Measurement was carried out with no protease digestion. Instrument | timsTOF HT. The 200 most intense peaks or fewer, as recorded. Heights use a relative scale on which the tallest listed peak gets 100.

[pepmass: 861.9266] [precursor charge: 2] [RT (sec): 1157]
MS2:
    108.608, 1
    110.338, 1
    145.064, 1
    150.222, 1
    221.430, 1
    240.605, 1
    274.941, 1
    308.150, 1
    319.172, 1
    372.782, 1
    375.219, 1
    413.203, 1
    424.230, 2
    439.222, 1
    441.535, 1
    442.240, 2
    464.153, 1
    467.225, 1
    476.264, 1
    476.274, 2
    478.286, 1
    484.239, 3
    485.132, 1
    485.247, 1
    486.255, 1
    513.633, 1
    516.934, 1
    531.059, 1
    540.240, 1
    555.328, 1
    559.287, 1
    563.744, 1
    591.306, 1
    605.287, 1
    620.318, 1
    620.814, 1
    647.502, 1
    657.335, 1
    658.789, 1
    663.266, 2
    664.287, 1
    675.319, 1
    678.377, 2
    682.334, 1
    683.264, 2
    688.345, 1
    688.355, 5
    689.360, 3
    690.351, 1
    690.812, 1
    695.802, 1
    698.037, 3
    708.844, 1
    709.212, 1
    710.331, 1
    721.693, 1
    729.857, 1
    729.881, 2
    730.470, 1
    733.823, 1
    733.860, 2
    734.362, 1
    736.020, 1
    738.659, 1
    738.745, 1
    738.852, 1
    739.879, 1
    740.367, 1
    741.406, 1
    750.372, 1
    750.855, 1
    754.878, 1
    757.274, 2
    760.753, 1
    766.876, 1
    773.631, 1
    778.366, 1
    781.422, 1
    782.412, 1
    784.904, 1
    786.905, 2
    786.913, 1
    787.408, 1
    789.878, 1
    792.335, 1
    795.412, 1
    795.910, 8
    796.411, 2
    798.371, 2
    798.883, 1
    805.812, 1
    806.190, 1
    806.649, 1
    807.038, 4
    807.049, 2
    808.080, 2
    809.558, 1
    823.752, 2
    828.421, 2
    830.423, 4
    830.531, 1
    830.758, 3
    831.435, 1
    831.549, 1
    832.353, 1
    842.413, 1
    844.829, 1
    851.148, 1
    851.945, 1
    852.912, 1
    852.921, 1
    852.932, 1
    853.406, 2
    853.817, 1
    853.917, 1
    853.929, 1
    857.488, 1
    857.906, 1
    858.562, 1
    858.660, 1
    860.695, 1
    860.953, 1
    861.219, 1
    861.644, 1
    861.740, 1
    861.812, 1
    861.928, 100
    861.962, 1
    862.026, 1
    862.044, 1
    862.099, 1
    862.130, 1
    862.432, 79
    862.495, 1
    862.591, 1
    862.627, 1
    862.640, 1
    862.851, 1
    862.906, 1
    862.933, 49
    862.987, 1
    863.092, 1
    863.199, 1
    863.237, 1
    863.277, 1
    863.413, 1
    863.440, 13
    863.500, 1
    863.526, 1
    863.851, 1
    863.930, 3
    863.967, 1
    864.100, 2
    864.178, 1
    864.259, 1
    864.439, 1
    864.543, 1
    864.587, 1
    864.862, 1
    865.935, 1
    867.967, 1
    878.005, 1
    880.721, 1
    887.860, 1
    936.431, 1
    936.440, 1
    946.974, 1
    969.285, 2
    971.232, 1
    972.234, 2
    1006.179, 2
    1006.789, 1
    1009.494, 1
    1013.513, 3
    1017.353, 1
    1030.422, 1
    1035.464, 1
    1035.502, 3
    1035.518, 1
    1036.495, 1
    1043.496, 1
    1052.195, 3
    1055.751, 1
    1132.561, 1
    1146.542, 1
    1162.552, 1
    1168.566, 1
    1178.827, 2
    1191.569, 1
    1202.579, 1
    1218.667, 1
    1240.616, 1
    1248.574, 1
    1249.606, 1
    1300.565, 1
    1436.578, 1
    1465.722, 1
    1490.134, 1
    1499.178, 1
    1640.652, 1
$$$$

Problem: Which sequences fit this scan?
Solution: KEPEPEPEVPDTKLD
Est. probability: 0.99

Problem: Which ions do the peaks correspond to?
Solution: 375.219 y3, 476.274 y4, 591.306 y5, 688.355 y6, 1013.513 y9, 620.318 y11^2, 1465.722 y13, 484.239 b4, 710.331 b6, 936.431 b8, 1035.502 b9, 1132.561 b10, 738.852 b13^2, 795.412 b14^2, 729.857 b13-H2O^2, 786.905 b14-NH3^2, 852.921 parent-H2O^2, 853.406 parent-NH3^2, 861.928 parent^2, 485.247 b4 iso1, 620.814 y11^2 iso1, 689.360 y6 iso1, 787.408 b14-NH3^2 iso1

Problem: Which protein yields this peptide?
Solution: Small ribosomal subunit protein uS5m (Mrps5, Q99N87), residues 395 to 409.